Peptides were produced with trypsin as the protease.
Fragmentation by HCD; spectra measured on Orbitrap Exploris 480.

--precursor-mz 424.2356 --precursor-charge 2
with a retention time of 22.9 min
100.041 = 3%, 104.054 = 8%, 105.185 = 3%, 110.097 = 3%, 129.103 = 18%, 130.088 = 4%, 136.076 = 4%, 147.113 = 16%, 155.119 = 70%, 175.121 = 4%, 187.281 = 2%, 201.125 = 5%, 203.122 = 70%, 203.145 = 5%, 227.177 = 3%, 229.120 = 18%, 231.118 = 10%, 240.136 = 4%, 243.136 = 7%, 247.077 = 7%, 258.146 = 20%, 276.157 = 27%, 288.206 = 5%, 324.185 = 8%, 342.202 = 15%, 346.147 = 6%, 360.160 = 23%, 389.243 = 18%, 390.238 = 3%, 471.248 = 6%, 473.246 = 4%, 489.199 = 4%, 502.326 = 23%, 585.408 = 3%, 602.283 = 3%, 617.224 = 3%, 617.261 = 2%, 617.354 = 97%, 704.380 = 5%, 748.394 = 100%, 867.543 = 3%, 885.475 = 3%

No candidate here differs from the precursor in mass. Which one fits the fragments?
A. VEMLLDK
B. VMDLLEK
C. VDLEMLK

It is B, VMDLLEK.

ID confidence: 99%
Fragment ions:
748.394  y6
617.354  y5
203.122  a2
276.157  y2
502.326  y4
360.160  int. MDL
258.146  y2-H2O
229.120  int. DL
389.243  y3
129.103  y1-H2O
147.113  y1
342.202  int. DLL
231.118  b2
104.054  imm M
247.077  int. MD
243.136  int. LE
471.248  int. DLLE
346.147  b3
201.125  int. DL-CO
473.246  int. MDLL
130.088  y1-NH3
227.177  int. LL